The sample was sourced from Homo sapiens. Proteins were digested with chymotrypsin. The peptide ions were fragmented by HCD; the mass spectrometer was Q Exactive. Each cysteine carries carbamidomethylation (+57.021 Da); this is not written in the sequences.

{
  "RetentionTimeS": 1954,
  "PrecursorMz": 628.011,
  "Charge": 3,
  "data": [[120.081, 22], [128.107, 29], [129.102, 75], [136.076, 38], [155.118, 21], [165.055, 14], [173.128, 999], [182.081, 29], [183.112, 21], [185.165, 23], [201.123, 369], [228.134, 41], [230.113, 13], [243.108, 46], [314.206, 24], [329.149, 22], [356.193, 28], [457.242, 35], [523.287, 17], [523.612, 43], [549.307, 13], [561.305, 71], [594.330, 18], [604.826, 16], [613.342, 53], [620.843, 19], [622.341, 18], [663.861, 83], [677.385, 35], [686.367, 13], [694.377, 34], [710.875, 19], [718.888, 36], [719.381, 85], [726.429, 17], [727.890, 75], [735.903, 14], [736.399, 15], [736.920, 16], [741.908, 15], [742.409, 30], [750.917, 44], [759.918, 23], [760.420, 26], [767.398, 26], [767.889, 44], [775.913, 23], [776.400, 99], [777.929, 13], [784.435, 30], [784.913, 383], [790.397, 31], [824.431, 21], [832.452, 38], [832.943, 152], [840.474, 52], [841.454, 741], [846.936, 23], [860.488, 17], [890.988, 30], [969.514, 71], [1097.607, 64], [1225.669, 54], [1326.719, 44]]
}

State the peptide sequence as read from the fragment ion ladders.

Precursor record: m/z 628.011 | charge 3+ | neutral mass 1881.011 Da.

y ions in order from the C-terminus, measured from water plus a proton (19.018):
y1 182.081: +163.063 = Y
y2 329.149: +147.068 = F
y3 457.242: +128.093 = K
y4 613.342: +156.100 = R
y5 726.429: +113.087 = L/I
y6 840.474: +114.045 = N
y7 969.514: +129.040 = E
y8 1097.607: +128.093 = K
y9 1225.669: +128.062 = Q
y10 1326.719: +101.050 = T
Delta mass, final y ion to intact peptide (MH+): 555.30 = an open gap

b-ion series, N-terminus onward, starting at 1.007 (a proton):
b2 201.123: +200.116 = possibly L/I + S, or T + V (order not shown)
b3 314.206: +113.083 = L/I

Across the two ladders, b 314.206 to the complement of y 1326.719: 242.10 = possibly N + Q (order not shown)

The steps fix [200.116 Da]L[242.10 Da]TQKENLRKFY, where a mass stands for residues that they leave open. L = Leu or Ile.

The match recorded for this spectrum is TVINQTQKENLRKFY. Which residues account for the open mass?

200.116 Da is TV, whose residues add up to 200.116.
242.10 Da is NQ, whose residues add up to 242.102.
Total: 1881.011 Da calculated, 1881.011 Da from the precursor.

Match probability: 0.99
Fragment assignments: [(120.08, "Imm-F"), (136.08, "Imm-Y"), (173.13, "a2"), (182.08, "y1"), (183.11, "b2-18"), (201.12, "b2"), (228.13, "internal-IN"), (230.11, "internal-QT"), (243.11, "internal-NQ"), (314.21, "b3"), (329.15, "y2"), (356.19, "internal-INQ"), (457.24, "y3"), (523.61, "y12^3"), (549.31, "y8^2"), (561.31, "y13^3"), (594.33, "y14^3"), (604.83, "y9-17^2"), (613.34, "y4"), (622.34, "prec-17^3"), (663.86, "y10^2"), (718.89, "y11-18^2"), (719.38, "y11-17^2"), (726.43, "y5"), (727.89, "y11^2"), (767.40, "b7-18"), (775.91, "y12-18^2"), (776.40, "y12-17^2"), (784.91, "y12^2"), (832.45, "y13-18^2"), (832.94, "y13-17^2"), (840.47, "y6"), (841.45, "y13^2"), (890.99, "y14^2"), (969.51, "y7"), (1097.61, "y8"), (1225.67, "y9"), (1326.72, "y10")]